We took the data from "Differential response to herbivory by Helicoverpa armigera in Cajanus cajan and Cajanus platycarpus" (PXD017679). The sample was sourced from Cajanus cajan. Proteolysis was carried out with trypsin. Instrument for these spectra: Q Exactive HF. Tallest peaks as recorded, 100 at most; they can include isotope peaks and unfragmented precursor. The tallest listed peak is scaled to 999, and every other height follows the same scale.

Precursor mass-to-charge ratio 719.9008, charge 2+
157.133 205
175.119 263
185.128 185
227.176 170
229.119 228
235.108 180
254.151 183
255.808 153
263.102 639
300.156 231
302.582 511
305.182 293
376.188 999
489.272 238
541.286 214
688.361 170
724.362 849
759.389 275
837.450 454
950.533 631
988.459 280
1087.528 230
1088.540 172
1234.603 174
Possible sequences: {"FDLIILGASGFTGK": "probable, 90%"}
Molecular formula: C68H107N15O19 | Precursor mass error: +0.2 ppm | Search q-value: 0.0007 | Observed mass: 1437.787 Da
Peak identities: int(LI) 227.176, int(DL) 229.119, a2 235.108, b2 263.102, y3 305.182, b3 376.188, b4 489.272, y8 724.362, y9 837.450, y10 950.533